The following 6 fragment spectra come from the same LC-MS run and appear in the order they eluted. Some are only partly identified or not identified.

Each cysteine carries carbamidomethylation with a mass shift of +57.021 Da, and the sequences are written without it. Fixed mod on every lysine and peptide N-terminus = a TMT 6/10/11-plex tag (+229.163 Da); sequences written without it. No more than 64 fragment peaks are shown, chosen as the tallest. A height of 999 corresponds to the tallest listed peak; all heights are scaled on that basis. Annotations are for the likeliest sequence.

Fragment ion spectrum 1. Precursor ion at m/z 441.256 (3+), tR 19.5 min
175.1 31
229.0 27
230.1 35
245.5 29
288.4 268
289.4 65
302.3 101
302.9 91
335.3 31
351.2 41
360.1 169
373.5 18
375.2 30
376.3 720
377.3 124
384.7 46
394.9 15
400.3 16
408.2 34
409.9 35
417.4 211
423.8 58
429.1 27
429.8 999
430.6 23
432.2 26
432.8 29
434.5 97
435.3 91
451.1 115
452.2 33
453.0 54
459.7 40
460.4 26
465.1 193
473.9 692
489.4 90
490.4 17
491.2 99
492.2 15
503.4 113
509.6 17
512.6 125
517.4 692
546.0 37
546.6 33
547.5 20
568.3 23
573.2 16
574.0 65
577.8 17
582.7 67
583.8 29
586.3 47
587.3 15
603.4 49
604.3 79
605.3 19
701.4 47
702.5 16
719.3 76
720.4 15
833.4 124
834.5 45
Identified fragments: 302.3 (y(3)++), 360.1 (b(4)++ or y(4)++), 376.3 (y(1)+), 377.3 (y(1)+ M+1), 417.4 (b(5)++), 473.9 (b(6)++), 489.4 (y(2)+), 490.4 (y(2)+ M+1), 491.2 (b(2)+), 492.2 (b(2)+ M+1), 603.4 (y(3)+), 604.3 (b(3)+), 605.3 (b(3)+ M+1), 719.3 (b(4)+), 720.4 (b(4)+ M+1), 833.4 (b(5)+), 834.5 (b(5)+ M+1)
Best candidate: TCLDNLK - favoured, 70%

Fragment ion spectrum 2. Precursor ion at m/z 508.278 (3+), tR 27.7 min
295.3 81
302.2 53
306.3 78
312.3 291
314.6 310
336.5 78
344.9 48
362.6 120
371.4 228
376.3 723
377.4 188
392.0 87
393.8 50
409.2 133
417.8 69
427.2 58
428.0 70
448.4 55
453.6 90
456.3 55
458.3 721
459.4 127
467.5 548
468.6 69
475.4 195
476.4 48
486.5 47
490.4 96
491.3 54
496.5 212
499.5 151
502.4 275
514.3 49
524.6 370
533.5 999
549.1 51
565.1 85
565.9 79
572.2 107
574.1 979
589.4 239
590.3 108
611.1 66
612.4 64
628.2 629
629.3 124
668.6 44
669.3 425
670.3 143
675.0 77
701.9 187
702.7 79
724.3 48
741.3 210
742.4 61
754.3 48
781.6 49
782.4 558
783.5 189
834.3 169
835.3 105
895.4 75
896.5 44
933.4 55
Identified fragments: 312.3 (y(2)+), 314.6 (y(5)++), 371.4 (y(6)++), 392.0 (b(6)++), 409.2 (y(3)-H2O+), 427.2 (y(3)+), 448.4 (b(7)++), 456.3 (y(8)++), 458.3 (b(2)+), 459.4 (b(2)+ M+1), 496.5 (b(8)-H2O++), 502.4 (precursor-H2O+++), 514.3 (y(4)+), 533.5 (y(10)++), 628.2 (y(5)+), 629.3 (y(5)+ M+1), 669.3 (b(5)+), 670.3 (b(5)+ M+1), 675.0 (b(11)++), 724.3 (y(6)-NH3+), 741.3 (y(6)+), 742.4 (y(6)+ M+1), 782.4 (b(6)+), 783.5 (b(6)+ M+1), 895.4 (b(7)+), 896.5 (b(7)+ M+1)
Best candidate: LDPGGLLNSDHR - secure, 99%

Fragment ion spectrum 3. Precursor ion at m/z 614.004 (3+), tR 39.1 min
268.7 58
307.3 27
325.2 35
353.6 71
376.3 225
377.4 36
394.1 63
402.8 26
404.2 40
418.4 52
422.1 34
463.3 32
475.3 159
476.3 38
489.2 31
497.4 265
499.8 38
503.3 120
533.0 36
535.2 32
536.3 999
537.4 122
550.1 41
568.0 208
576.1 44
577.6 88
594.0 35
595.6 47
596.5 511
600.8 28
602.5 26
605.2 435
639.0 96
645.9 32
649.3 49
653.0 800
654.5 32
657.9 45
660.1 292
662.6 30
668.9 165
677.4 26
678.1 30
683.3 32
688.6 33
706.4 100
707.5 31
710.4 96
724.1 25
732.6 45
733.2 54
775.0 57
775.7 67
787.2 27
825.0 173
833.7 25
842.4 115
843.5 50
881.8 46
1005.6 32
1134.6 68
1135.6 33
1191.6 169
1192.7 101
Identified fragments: 268.7 (y(2)++), 325.2 (y(3)++), 376.3 (y(1)+), 377.4 (y(1)+ M+1), 418.4 (y(5)++), 499.8 (y(6)++), 503.3 (b(6)++), 536.3 (y(2)+), 537.4 (y(2)+ M+1), 568.0 (b(7)++), 596.5 (b(8)++), 649.3 (y(3)+), 653.0 (b(9)++), 706.4 (y(4)+), 707.5 (y(4)+ M+1), 842.4 (b(5)+), 843.5 (b(5)+ M+1), 1005.6 (b(6)+), 1134.6 (b(7)+), 1135.6 (b(7)+ M+1), 1191.6 (b(8)+), 1192.7 (b(8)+ M+1)
Best candidate: LIQEEYEGICK - secure, 99%

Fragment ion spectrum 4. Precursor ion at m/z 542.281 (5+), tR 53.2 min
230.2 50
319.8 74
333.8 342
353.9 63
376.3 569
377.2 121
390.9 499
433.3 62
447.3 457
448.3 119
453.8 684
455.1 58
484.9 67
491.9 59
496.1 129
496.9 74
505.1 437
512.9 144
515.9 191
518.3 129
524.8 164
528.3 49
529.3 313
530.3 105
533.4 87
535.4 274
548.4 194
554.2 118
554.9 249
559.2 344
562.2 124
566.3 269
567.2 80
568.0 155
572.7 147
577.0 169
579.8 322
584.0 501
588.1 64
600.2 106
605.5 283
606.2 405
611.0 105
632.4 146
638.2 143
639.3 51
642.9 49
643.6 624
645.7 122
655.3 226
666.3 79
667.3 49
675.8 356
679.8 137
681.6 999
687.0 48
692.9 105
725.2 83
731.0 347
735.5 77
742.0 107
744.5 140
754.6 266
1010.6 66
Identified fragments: 353.9 (y(5)++), 376.3 (y(1)+), 377.2 (y(1)+ M+1), 447.3 (y(2)+), 448.3 (y(2)+ M+1), 518.3 (y(3)+), 524.8 (y(9)++)
Best candidate: SPLAPSEGAGSDVFDGDLGMGAAK - probable, 90%

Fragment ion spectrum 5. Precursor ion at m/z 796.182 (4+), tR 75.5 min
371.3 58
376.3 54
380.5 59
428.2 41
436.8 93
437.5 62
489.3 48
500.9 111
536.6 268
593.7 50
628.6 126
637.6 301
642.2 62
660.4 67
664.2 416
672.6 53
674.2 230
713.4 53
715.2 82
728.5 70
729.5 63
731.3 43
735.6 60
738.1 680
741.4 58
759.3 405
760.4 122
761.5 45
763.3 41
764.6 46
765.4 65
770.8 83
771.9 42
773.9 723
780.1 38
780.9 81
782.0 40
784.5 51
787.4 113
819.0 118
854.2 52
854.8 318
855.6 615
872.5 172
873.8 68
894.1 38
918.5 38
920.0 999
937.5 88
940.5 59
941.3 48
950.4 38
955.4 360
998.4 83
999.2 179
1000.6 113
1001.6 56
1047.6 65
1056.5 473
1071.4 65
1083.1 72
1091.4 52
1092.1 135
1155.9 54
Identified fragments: 436.8 (b(6)++), 500.9 (b(7)++), 642.2 (b(4)-H2O+), 660.4 (b(4)+), 674.2 (y(13)++), 738.1 (y(14)++), 741.4 (b(5)-H2O+), 759.3 (b(5)+), 760.4 (b(5)+ M+1), 770.8 (y(22)+++), 773.9 (y(15)++), 819.0 (b(13)++), 854.8 (b(14)++ or y(16)++), 872.5 (b(6)+), 918.5 (b(15)++), 920.0 (y(17)++), 955.4 (y(18)++), 998.4 (y(19)++), 1000.6 (b(7)+), 1001.6 (b(7)+ M+1), 1056.5 (y(20)++)
Best candidate: EVTTVLQADSAEYAQPLVGGIVGTLHQR - probable, 90%

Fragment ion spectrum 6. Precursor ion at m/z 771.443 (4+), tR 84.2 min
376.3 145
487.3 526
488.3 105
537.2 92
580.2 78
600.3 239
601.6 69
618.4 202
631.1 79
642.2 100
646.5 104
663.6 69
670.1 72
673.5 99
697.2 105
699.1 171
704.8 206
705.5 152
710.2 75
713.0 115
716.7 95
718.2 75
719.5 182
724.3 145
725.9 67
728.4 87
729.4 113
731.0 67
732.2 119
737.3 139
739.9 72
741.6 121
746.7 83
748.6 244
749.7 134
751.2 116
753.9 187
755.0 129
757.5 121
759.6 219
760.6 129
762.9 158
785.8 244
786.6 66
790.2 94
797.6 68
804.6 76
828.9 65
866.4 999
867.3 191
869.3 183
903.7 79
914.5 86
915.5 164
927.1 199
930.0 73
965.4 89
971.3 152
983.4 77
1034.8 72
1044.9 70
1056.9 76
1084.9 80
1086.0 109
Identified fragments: 487.3 (y(4)+), 488.3 (y(4)+ M+1), 600.3 (y(5)+), 699.1 (b(10)++ or b(5)+), 728.4 (y(6)+), 748.6 (b(11)++), 869.3 (b(13)++), 914.5 (y(7)+), 971.3 (y(8)+), 1084.9 (b(17)++)
Best candidate: SPVDAGKAVIVIQDIFGWQLPNTR - probable, 90%

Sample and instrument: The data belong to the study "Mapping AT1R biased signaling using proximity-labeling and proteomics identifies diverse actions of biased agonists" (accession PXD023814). In terms of species, the sample is from Homo sapiens. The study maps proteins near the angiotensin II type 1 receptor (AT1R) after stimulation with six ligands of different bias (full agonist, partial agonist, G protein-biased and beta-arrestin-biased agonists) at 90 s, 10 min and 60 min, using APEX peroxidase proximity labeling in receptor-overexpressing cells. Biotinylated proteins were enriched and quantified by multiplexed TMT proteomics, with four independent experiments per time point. Doxycycline-induced AT1R-APEX cells, biotin-phenol/H2O2 labeling, TCA precipitation, streptavidin enrichment, LysC/trypsin on-bead digestion, SL-TMT labeling and pooling, Sep-Pak C18; Orbitrap Fusion / Fusion Lumos LC-MS/MS. Conditions of this sample: material: cells (streptavidin-enriched proximity-labeled proteins); genotype: doxycycline-inducible AT1R-APEX overexpression; extract: biotin-streptavidin enrichment; method: TMT multiplexed labeling, Orbitrap. Enzyme: trypsin. Method used for fragmentation: CID. The fragment scans are low resolution (about ±0.5 m/z).